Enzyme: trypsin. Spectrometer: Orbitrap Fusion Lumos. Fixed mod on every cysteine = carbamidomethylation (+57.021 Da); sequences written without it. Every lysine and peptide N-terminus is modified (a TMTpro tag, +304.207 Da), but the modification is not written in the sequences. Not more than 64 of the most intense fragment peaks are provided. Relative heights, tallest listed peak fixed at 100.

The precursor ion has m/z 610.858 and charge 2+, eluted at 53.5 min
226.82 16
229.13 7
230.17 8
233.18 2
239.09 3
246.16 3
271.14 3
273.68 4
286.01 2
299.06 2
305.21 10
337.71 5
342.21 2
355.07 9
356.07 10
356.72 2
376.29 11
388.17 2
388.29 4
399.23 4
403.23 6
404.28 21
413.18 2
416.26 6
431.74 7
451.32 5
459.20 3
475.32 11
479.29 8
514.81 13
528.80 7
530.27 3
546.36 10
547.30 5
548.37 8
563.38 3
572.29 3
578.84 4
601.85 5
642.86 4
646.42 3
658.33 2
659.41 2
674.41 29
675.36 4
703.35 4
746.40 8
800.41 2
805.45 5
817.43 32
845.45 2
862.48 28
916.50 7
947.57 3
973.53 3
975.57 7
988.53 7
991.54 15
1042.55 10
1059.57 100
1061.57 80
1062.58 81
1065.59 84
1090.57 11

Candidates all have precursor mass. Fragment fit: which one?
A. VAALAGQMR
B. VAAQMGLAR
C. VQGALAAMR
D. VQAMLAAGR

Candidate B: VAAQMGLAR. Count the b and y ions that match: 6 for A, 13 for B, 2 for C and 2 for D.

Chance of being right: 99%
Interpreted peaks:
| m/z | ion |
|---|---|
| 817.43 | y8 |
| 674.41 | b4 |
| 862.48 | b6 |
| 404.28 | b1 |
| 376.29 | a1 |
| 475.32 | b2 |
| 546.36 | b3 |
| 305.21 | intact tag |
| 746.40 | y7 |
| 229.13 | y2-NH3 |
| 975.57 | b7 |
| 416.26 | y4 |
| 805.45 | b5 |
| 547.30 | y5 |
| 601.85 | parent-H2O^2 |
| 399.23 | y4-NH3 |
| 675.36 | y6 |
| 530.27 | y5-NH3 |
| 271.14 | int AAQ |
| 947.57 | a7 |
| 646.42 | a4 |
| 246.16 | y2 |
| 658.33 | y6-NH3 |
| 342.21 | y3-NH3 |
| 800.41 | y8-NH3 |
| 845.45 | b6-NH3 |
| 388.17 | int AQMG |